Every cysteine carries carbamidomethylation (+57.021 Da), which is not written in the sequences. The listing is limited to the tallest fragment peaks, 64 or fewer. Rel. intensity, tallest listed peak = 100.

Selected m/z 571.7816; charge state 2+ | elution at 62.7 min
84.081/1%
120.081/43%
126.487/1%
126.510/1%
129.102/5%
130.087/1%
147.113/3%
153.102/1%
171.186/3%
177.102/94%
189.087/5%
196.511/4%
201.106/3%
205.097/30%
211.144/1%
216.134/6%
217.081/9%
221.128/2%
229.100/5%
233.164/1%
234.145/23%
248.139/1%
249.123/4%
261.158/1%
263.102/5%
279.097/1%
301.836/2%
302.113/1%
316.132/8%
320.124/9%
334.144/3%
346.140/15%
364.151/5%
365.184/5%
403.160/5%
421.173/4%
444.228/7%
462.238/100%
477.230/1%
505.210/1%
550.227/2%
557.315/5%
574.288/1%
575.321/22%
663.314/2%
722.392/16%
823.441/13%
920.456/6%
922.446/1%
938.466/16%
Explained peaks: y1 = 147.113, y2 = 234.145, y3 = 365.184, y4 = 462.238, y5 = 575.321, y6 = 722.392, y7 = 823.441, y8 = 938.466, b2 = 205.097, b3 = 320.124, b4 = 421.173, y1-H2O = 129.102, y1-NH3 = 130.087, y2-H2O = 216.134, y4-H2O = 444.228, y5-H2O = 557.315, y8-H2O = 920.456, b3-H2O = 302.113, b4-H2O = 403.160, b5-H2O = 550.227, b6-H2O = 663.314, a2 = 177.102, int DT-CO = 189.087, int PM-CO = 201.106, int LP = 211.144, int DT = 217.081, int TF-CO = 221.128, int PM = 229.100, int FL-CO = 233.164, int TF = 249.123, int FL = 261.158, int FD = 263.102, int PMS = 316.132, int FDT-H2O = 346.140, int FDT = 364.151, K-NH3 immonium = 84.081, F immonium = 120.081
Shortlist:
  GFDTFLPMSK: 0.99
Bonds covered: 8 of 9; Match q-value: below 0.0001; Observed mass: 1141.549 Da; Residues the ladder does not order: G1-F2

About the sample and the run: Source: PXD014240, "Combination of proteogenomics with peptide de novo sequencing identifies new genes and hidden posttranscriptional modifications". Biological source: Sordaria macrospora. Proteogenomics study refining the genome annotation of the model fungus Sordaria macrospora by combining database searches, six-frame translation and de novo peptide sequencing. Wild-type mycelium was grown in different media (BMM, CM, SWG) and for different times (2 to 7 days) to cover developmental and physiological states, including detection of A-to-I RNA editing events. Recorded for this sample: strain: R19027 (wild type); genotype: wild type; genome: PRJNA391581; material: mycelium; time: 7 days; medium: BMM liquid medium; method: trypsin digestion, pH 8. Protein cleavage by trypsin.